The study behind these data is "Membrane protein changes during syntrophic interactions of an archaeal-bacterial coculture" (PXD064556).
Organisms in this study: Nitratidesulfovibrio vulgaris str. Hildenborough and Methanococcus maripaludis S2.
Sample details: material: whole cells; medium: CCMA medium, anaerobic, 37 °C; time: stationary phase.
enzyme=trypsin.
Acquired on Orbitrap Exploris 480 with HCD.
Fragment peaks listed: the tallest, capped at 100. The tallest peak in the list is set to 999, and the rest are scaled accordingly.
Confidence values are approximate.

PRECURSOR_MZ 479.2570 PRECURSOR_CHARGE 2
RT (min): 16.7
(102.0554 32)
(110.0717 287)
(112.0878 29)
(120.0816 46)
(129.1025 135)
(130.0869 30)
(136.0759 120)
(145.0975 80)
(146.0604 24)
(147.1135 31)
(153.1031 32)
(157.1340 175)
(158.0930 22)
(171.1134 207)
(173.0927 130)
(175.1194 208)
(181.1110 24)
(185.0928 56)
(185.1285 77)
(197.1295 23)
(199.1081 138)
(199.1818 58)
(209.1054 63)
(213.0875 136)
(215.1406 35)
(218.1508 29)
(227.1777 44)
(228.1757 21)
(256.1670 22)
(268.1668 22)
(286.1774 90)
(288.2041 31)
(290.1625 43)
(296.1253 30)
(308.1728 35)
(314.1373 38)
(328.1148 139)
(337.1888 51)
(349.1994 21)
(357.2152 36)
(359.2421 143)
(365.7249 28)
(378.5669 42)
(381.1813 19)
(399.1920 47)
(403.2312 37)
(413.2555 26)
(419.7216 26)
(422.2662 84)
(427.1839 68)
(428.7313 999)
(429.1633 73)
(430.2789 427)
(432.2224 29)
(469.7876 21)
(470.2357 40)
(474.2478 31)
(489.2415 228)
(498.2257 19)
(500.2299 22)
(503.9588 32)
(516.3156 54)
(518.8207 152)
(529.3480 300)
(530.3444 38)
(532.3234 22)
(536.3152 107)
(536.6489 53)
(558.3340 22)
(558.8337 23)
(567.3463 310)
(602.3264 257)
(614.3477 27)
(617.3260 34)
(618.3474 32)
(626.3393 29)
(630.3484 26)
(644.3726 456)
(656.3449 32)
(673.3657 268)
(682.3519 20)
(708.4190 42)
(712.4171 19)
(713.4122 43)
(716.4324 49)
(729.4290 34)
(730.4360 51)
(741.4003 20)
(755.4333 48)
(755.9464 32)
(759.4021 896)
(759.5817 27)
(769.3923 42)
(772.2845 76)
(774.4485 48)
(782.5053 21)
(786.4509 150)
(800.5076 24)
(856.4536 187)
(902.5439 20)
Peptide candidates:
- TPDDVAALR (99%)
Formula: C40H68N12O15
Error: +7.0 ppm
Share of listed intensity explained: 52%
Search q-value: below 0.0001
Residues whose order the peaks leave open: none
Annotation:
112.0878 R-NH3 immonium
157.1340 AL-CO internal
158.0930 y1-NH3+
171.1134 a2+
175.1194 y1+
185.0928 PD-CO internal
185.1285 AL internal
199.1081 b2+
213.0875 PD internal
256.1670 AAL internal
288.2041 y2+
296.1253 b3-H2O+
314.1373 b3+
328.1148 PDD internal
359.2421 y3+
413.2555 y4-NH3+
419.7216 y8-H2O++
427.1839 PDDV internal
428.7313 y8++
429.1633 b4+
430.2789 y4+
529.3480 y5+
644.3726 y6+
759.4021 y7+
856.4536 y8+
Probable co-eluting peptide: TALALGGAER (2+, m/z 479.77): b2+ 173.0927, b3+ 286.1774, b4+ 357.2152, y4+ 432.2224, y5+ 489.2415, y6+ 602.3264, y7+ 673.3657, y8+ 786.4509